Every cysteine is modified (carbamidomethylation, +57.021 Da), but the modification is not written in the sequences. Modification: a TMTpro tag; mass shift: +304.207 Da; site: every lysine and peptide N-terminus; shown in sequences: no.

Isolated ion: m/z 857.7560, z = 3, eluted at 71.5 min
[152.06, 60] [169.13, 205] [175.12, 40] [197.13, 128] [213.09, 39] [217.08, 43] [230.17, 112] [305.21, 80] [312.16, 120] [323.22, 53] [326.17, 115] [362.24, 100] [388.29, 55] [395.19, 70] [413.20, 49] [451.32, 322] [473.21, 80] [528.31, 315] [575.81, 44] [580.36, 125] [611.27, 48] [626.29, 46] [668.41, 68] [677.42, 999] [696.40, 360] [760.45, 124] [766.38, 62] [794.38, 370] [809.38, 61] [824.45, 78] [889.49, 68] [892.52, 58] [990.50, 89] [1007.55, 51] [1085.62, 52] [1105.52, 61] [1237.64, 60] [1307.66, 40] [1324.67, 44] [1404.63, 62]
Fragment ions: 451.32 -> y1+ +K, 580.36 -> y2+ +E, 677.42 -> y3+ +P, 824.45 -> y4+ +M[Oxidation], 362.24 -> b1+ +G, 626.29 -> b3+ +PS[Phospho], 794.38 -> b5+ +PA, 990.50 -> b7+ +PV, 1105.52 -> b8+ +D, 760.45 -> y4-CH4SO+, 889.49 -> y5-CH4SO+, 1085.62 -> y7-CH4SO+, 528.31 -> b3-H3PO4+, 696.40 -> b5-H3PO4+, 892.52 -> b7-H3PO4+, 1007.55 -> b8-H3PO4+, 1237.64 -> b10-H3PO4+, 1324.67 -> b11-H3PO4+, 1404.63 -> b11-H2O+, 766.38 -> a5+, 169.13 -> internal PV-CO, 197.13 -> internal PV, 217.08 -> internal DT, 312.16 -> internal PVD, 326.17 -> internal PVE, 413.20 -> internal PVDT, 473.21 -> internal PVEM[Oxidation], 305.21 -> whole tag
Possible peptides:
* GPS[Phospho]PAPVDTESPVEM[Oxidation]PEK (near certain)
Modified residues: phosphorylation on S3 and oxidation on M15 | Molecular formula: C96[13C]14H178N21[15N]4O40PS | Theoretical neutral mass: 2570.2472 Da | Mass error: -0.4 ppm | Share of listed intensity explained: 86% | Backbone bonds with an ion: 9 of 17 | Neutral mass: 2570.246 Da | Residues whose order the peaks leave open: P2-S3, P4-A5, P6-V7, T9-E14

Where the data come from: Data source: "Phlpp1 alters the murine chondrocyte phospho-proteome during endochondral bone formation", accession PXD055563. Species: Mus musculus. The proteins underwent trypsin digestion. Instrument | Orbitrap Fusion Lumos.